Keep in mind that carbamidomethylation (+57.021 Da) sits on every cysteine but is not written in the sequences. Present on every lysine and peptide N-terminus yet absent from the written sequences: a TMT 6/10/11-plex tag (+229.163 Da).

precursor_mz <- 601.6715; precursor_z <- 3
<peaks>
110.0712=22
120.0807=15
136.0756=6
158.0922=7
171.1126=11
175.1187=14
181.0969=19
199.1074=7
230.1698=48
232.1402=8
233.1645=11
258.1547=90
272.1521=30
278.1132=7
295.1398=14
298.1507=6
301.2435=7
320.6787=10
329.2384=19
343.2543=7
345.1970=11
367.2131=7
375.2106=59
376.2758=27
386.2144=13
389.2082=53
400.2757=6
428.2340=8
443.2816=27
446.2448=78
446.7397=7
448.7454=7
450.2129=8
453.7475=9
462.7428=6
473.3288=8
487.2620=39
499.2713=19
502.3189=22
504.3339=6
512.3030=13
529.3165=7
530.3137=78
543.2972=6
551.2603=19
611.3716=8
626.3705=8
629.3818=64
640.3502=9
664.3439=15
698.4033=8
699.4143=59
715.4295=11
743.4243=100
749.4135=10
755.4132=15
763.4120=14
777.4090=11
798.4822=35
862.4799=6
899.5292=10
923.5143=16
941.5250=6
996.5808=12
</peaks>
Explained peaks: 158.09 -> y1-NH3, 175.12 -> y1, 230.17 -> intact tag, 232.14 -> y2, 301.24 -> a1, 329.24 -> b1, 386.21 -> y4-CH4SO, 443.28 -> b2, 450.21 -> y4, 487.26 -> y5-CH4SO, 502.32 -> a3, 512.30 -> b3-H2O, 530.31 -> b3, 551.26 -> y5, 611.37 -> b4-H2O, 629.38 -> b4, 664.34 -> y6, 699.41 -> y7-CH4SO, 715.43 -> a5, 743.42 -> b5, 763.41 -> y7, 798.48 -> y8-CH4SO, 862.48 -> y8, 899.53 -> y9-CH4SO, 923.51 -> b7-H2O, 941.53 -> b7, 996.58 -> y10-CH4SO
Sequence: VNSVNPTVVLTAM(ox)GR 99%
Modifications: oxidation on M13
Elemental formula: C74[13C]4H136N21[15N]O24S
Precursor error: +0.2 ppm
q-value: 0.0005
Observed mass: 1801.993 Da

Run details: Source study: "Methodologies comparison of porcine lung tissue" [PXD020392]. Species: Sus scrofa domesticus. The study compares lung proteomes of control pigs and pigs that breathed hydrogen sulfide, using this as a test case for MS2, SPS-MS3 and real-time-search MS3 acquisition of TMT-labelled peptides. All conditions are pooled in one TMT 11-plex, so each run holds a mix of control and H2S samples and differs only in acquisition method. The sample: material: lung tissue; tmt mix: control and hydrogen sulfide inhalation lung samples; fraction: fraction 4. Digestion enzyme: trypsin. The measurements used Orbitrap Fusion Lumos as the mass spectrometer and HCD for fragmentation.